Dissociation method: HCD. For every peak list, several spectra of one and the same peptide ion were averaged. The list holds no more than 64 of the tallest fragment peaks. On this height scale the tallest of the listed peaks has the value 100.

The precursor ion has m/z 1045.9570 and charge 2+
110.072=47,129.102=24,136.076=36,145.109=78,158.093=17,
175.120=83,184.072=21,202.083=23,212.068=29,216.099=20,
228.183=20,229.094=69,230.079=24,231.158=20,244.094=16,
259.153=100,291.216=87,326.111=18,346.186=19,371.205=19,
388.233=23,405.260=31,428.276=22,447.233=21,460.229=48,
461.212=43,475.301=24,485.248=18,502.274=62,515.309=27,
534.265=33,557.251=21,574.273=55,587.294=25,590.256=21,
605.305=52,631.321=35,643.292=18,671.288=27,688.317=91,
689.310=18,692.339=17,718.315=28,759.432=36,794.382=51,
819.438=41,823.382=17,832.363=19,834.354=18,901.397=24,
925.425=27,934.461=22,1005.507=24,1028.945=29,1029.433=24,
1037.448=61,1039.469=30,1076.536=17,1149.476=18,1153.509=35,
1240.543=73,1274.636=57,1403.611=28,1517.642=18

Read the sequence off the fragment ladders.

The precursor at m/z 1045.9570 with charge 2+ has a neutral mass of 2089.899 Da.

In the y series, reading runs from the C-terminus and begins at water plus a proton (19.018):
y1 175.120: +156.102 = R
y3 388.233: +213.113 = a gap (could be G + R, or N + V, in either order)
y4 502.274: +114.041 = N
y5 631.321: +129.047 = E
y6 794.382: +163.061 = Y
y7 925.425: +131.043 = M
y8 1039.469: +114.044 = N
y9 1153.509: +114.040 = N
y10 1240.543: +87.034 = S
y11 1403.611: +163.068 = Y
y12 1517.642: +114.031 = N
What is left from the last y ion to MH+: 573.26 = an open gap

Take a proton (1.007) as the start and read the b series from the N-terminus:
b1 259.153: +258.146 = N with the terminal +144.10
b2 346.186: +87.033 = S
b3 460.229: +114.043 = N
b4 574.273: +114.044 = N
b5 688.317: +114.044 = N

These singly charged ions give only part of the sequence: [iTRAQ4plex]-NSNNNYSNNMYEN[213.113 Da]R.

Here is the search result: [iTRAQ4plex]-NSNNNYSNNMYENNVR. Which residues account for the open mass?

Gap 213.113 -> NV (213.111)
Whole peptide: calculated 2089.899 Da, measured 2089.899.

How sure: 99%
Assignments: 175.120 is y1, 388.233 is y3, 502.274 is y4, 631.321 is y5, 794.382 is y6, 925.425 is y7, 1039.469 is y8, 1153.509 is y9, 1240.543 is y10, 1403.611 is y11, 1517.642 is y12, 259.153 is b1, 346.186 is b2, 460.229 is b3, 574.273 is b4, 688.317 is b5, 158.093 is y1-NH3, 371.205 is y3-NH3, 485.248 is y4-NH3, 557.251 is b4-NH3, 671.288 is b5-NH3, 834.354 is b6-NH3, 1149.476 is b9-NH3, 231.158 is a1, 1037.448 is precursor-NH3(2+), 184.072 is int(SN-H2O), 202.083 is int(SN), 216.099 is int(EN-CO), 229.094 is int(NN), 244.094 is int(EN), 136.076 is immonium Y, 145.109 is cleaved tag, 689.310 is b5 isotope